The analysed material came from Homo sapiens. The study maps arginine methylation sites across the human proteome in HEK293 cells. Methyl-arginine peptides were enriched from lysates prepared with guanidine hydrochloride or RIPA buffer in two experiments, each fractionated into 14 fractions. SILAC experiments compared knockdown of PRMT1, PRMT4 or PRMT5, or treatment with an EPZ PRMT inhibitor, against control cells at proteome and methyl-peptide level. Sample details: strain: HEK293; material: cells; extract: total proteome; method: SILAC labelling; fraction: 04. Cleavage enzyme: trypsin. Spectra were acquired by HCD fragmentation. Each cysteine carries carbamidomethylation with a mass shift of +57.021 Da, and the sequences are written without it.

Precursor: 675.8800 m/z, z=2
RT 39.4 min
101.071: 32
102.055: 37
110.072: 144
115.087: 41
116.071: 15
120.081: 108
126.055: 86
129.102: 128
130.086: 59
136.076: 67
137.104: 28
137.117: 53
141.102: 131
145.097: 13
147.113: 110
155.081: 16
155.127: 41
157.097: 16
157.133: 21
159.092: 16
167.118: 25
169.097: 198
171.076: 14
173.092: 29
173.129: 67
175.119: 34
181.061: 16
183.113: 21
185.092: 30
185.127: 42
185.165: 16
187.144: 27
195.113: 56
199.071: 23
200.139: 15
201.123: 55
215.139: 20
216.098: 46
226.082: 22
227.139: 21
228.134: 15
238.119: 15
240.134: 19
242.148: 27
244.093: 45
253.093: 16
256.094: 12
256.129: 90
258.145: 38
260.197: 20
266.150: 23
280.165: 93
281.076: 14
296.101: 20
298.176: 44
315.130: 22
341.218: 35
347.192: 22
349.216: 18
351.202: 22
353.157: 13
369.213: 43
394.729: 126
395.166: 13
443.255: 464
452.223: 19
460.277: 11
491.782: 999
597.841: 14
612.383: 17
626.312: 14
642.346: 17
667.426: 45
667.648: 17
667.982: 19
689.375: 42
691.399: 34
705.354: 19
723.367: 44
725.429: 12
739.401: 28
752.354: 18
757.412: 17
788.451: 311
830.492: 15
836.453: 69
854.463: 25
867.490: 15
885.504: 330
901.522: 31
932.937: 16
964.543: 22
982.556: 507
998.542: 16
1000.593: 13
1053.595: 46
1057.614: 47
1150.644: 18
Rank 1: LSPAPPPGSSSLLK
Posterior probability: 90%
Elemental formula: C61H103N15O19 | Calculated monoisotopic mass: 1349.7555 Da | Mass error: -7.4 ppm | Intensity explained: 69% | Bond coverage: 8 of 13 | From protein: Helicase SRCAP (SRCAP, Q6ZRS2) | Protein's organism: Homo sapiens | Residues the ladder does not order: L1-S2, G8-L12
Annotation:
ion	m/z
y1	147.113
y2	260.197
y7	691.399
y8	788.451
y8^2	394.729
y9	885.504
y9^2	443.255
y10	982.556
y10^2	491.782
y11	1053.595
y12	1150.644
b2	201.123
b3	298.176
b4	369.213
y1-18	129.102
y1-17	130.086
y9-18	867.490
y10-18	964.543
b2-18	183.113
b3-18	280.165
b4-18	351.202
a2	173.129
a4	341.218
internal PA-28	141.102
internal PG	155.081
internal SP-28	157.097
internal PP-28	167.118
internal PA	169.097
internal SP	185.092
internal PP	195.113
internal SPA-18	238.119
internal SPA	256.129
internal PAP	266.150